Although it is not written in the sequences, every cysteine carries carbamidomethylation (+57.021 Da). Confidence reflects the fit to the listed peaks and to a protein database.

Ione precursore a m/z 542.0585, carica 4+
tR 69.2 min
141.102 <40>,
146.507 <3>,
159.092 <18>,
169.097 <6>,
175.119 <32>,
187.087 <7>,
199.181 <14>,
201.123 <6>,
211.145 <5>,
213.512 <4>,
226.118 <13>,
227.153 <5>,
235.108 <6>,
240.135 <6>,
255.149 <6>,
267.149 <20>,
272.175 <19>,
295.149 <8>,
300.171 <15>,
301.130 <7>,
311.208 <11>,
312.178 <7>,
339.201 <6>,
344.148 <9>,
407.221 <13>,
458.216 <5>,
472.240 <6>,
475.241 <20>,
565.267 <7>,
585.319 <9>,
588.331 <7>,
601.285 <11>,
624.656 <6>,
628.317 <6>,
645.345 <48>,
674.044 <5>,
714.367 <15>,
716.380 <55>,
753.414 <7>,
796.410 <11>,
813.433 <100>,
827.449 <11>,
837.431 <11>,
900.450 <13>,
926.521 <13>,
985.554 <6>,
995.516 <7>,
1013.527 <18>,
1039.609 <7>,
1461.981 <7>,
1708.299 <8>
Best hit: IWLEKDDLIILPAGIYHR
Chance of being right: 99%
Modified residues: none; Chemical formula: C103H161N25O26; Theoretical neutral mass: 2164.2045 Da; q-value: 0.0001; Taxon: Madurella mycetomatis; Observed mass: 2164.205 Da; Stretches of unproven order: I1-W2, L3-D7
Assignments: 813.433 y7 | 716.380 y6 | 645.345 y5 | 141.102 internal-PA-CO | 175.119 y1 | 475.241 y3 | 272.175 a2 | 159.092 imm(W) | 1013.527 b8 | 300.171 b2 | 926.521 y8 | 226.118 internal-PAG | 407.221 y7²⁺ | 900.450 b7 | 796.410 y7-NH3 | 344.148 internal-DDL | 295.149 y2-NH3 | 995.516 b8-H2O | 1039.609 y9 | 588.331 y4 | 312.178 y2 | 301.130 internal-YH | 628.317 y5-NH3 | 169.097 internal-PA | 339.201 internal-LPAG | 472.240 internal-KDDL | 458.216 y3-NH3 | 211.145 internal-LP

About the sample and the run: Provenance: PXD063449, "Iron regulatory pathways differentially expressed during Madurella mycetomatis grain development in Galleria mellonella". The biological source of the sample is Madurella mycetomatis. Mycelia grown 7 days in iron-deplete medium, ground in liquid nitrogen, SDS lysis, FASP tryptic digest; 250 ng peptides on Dionex RSLCnano with Q Exactive, 2 h 13 min gradient, Top15 DDA; Proteome Discoverer search. Proteolysis: trypsin. For these measurements the instrument was Q Exactive and fragmentation was done by HCD.